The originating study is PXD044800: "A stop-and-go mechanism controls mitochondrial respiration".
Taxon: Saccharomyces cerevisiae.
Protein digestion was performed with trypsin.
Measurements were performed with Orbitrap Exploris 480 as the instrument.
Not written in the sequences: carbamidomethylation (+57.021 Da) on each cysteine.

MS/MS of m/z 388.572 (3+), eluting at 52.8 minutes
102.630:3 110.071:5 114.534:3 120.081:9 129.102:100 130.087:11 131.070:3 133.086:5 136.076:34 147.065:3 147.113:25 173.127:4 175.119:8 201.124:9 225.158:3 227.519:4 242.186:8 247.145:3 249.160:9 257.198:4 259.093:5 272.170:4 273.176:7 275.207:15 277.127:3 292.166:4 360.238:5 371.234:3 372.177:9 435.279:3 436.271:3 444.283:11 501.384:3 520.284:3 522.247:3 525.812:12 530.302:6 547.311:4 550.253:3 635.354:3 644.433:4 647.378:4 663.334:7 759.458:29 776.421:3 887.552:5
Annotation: 147.113 = y1 +K | 275.207 = y2 +K | 501.384 = y4 +II | 644.433 = y5 +E[Methyl] | 759.458 = y6 +D | 887.552 = y7 +K | 444.283 = y7^2 | 525.812 = y8^2 +Y | 520.284 = b4 | 663.334 = b5 +E[Methyl] | 776.421 = b6 +I | 129.102 = y1-H2O | 130.087 = y1-NH3 | 257.198 = y2-H2O | 371.234 = y6-H2O^2 | 435.279 = y7-H2O^2 | 249.160 = a2 | 242.186 = int(IK) | 259.093 = int(DE[Methyl]) | 292.166 = int(YK) | 372.177 = int(DE[Methyl]I) | 550.253 = int(YKDE[Methyl]) | 136.076 = Imm-Y
Proposed peptides:
* LYKDE[Methyl]IIKK	strong
PTMs: methylation on E5 | Molecular formula: C55H94N12O15 | Calculated mass: 1162.6962 Da | Share of listed intensity explained: 75% | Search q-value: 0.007 | Protein: Dihydrolipoyllysine-residue succinyltransferase component of 2-oxoglutarate dehydrogenase complex, mitochondrial (KGD2, P19262) | Order not fixed by the main ion series: none